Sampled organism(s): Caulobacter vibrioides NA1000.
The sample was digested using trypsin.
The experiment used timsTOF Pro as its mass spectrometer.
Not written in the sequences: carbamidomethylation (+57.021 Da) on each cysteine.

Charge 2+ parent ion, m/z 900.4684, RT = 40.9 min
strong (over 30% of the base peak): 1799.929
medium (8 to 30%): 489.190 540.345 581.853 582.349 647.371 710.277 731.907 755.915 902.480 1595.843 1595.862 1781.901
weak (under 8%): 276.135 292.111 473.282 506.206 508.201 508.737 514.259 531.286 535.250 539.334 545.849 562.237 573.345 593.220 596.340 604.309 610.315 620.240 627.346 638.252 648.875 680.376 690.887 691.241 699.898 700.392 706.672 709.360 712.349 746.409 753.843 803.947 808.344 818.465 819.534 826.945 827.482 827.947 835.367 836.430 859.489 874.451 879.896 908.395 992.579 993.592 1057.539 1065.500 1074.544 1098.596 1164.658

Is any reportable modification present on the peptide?
No modifications to list.

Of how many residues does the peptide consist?
It has 18 residues.

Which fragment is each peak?
* 292.111 = y3
* 638.252 = y6
* 808.344 = y8
* 709.360 = y14(2+)
* 539.334 = b5
* 992.579 = b10
* 581.853 = b12(2+)
* 647.371 = b13(2+)
* 690.887 = b14(2+)
* 1595.862 = b16
* 826.945 = b17(2+)
* 489.190 = y5-18
* 620.240 = y6-18
* 573.345 = b12-17(2+)
* 746.409 = b15-17(2+)
* 1799.929 = precursor

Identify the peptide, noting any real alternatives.
TPALRPGSLVVAMSQSGE (prob. 0.99)

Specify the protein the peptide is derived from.
Glutamine--fructose-6-phosphate aminotransferase [isomerizing] (glmS, Q9ABV2), residues 331 to 348.